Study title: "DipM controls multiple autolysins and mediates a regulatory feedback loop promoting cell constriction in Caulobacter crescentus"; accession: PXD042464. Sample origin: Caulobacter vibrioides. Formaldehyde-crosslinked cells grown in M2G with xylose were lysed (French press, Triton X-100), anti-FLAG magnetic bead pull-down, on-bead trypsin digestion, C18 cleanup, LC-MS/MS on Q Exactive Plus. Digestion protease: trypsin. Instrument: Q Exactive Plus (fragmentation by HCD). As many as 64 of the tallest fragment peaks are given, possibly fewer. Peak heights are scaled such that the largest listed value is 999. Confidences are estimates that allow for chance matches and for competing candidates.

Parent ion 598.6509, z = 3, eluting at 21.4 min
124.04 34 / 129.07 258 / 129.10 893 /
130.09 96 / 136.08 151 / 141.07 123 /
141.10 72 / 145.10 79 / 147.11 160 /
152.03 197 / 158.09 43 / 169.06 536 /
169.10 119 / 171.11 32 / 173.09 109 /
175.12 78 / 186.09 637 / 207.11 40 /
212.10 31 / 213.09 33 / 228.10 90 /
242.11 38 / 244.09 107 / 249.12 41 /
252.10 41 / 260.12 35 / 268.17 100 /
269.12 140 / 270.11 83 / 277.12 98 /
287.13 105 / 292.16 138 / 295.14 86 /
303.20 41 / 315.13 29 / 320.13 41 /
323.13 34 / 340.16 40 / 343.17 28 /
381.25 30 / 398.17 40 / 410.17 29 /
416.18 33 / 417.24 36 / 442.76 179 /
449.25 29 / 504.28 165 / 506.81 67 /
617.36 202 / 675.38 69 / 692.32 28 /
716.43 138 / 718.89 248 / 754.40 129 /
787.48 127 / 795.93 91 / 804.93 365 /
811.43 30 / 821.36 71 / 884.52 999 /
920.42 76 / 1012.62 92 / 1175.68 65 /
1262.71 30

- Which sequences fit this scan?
  GQTASSSYKPAVLSNGVK
P(correct): 99%
Also possible: nothing close

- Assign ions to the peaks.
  {"884.52": "y9", "129.10": "y1-18", "186.09": "b2", "169.06": "b2-17", "804.93": "y16^2", "718.89": "y14^2", "617.36": "y6", "442.76": "y9^2", "504.28": "y5", "147.11": "y1", "136.08": "immonium Y", "269.12": "b3-18", "292.16": "int YK", "716.43": "y7", "754.40": "y15^2", "787.48": "y8", "169.10": "int PA", "173.09": "int TA", "287.13": "b3", "268.17": "int PAV", "130.09": "y1-17", "1012.62": "y10", "795.93": "y16-18^2", "270.11": "b3-17", "145.10": "int TA-28", "141.10": "int PA-28", "675.38": "y13^2", "506.81": "y10^2", "1175.68": "y11", "158.09": "a2", "303.20": "y3", "340.16": "b4-18", "242.11": "int TAS-18", "417.24": "y4", "260.12": "int TAS", "171.11": "int AV", "1262.71": "y12", "381.25": "int PAVL"}

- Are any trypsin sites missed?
  There are none.

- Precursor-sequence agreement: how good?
  Compared with the calculated m/z (598.6513), the error amounts to -0.6 ppm.

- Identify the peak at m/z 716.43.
  The signal at m/z 716.43 corresponds to y7, namely the last 7 residues (VLSNGVK), charge 1+.